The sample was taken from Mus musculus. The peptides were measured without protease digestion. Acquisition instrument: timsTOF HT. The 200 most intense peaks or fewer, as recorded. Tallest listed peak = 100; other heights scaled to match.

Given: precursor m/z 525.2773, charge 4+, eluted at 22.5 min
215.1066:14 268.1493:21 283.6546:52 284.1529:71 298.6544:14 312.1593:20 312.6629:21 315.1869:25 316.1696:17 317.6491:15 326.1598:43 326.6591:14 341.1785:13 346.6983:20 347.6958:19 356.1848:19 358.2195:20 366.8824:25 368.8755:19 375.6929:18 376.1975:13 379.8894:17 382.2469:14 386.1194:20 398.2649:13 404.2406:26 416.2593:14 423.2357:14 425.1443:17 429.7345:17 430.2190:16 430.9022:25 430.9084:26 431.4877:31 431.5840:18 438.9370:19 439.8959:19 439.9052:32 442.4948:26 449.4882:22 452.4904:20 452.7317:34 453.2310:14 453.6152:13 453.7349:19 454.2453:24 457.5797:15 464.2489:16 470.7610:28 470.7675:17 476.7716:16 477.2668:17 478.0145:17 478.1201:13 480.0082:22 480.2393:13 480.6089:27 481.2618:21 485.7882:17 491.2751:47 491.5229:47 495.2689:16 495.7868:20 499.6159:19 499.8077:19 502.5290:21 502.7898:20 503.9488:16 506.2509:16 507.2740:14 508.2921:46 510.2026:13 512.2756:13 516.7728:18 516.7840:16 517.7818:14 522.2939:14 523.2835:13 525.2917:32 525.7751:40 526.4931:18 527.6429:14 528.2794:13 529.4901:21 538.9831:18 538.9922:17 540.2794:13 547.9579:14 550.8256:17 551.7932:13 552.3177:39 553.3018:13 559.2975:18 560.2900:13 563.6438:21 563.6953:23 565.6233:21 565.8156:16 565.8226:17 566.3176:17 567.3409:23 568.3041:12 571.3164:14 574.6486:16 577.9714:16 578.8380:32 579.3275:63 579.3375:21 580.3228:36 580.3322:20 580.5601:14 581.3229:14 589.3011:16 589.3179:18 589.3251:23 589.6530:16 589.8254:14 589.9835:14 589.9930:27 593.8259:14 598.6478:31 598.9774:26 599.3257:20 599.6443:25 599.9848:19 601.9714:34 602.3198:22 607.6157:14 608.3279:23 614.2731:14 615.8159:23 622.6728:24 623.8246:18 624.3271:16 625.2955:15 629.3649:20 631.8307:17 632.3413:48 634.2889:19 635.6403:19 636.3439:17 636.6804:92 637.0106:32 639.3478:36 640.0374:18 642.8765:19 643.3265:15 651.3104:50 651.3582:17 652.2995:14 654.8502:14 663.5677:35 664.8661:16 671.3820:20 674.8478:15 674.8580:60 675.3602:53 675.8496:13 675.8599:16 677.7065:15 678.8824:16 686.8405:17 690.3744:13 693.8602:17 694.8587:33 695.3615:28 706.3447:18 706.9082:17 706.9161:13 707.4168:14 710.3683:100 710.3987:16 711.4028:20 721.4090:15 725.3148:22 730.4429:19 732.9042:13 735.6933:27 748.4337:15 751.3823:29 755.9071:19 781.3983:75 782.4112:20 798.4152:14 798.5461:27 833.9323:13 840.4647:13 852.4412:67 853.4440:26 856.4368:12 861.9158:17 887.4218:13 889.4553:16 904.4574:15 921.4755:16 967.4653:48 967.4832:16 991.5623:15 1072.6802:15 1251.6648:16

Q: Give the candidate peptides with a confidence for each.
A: RNWHGVPGKVDAAMAGRIY
Estimated probability: 0.99

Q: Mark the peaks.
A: 317.6491 is b5-NH3(2+), 326.1598 is b5(2+), 326.6591 is b5(2+) 13C, 375.6929 is b6(2+), 376.1975 is b6(2+) 13C, 382.2469 is VPGK internal, 439.8959 is b12(3+), 452.7317 is b8(2+), 453.2310 is b8(2+) 13C, 508.2921 is y4, 516.7728 is b9(2+), 547.9579 is y16(3+), 566.3176 is b10(2+), 568.3041 is PGKVDA internal, 579.3275 is y5, 580.3322 is y5 13C, 589.3011 is y11-NH3(2+), 601.9714 is b17(3+), 623.8246 is b11(2+), 624.3271 is b11(2+) 13C, 634.2889 is b5-NH3, 651.3104 is b5, 674.8580 is y13(2+), 675.3602 is y13(2+) 13C, 675.8599 is y13(2+) 13C2, 694.8587 is b13(2+), 695.3615 is b13(2+) 13C, 710.3683 is y6, 751.3823 is b14-H2O(2+), 781.3983 is y7, 852.4412 is y8, 853.4440 is y8 13C, 887.4218 is b8-NH3, 904.4574 is b8, 967.4653 is y9, 1251.6648 is y12

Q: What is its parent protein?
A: Vitronectin (Vtn, P29788), residues 336 to 354.

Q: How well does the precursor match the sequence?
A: m/z calculated: 525.2745. Resulting error: +5.3 ppm.

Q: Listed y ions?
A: y4, y5, y6, y7, y8, y9, y12, y13 and y16.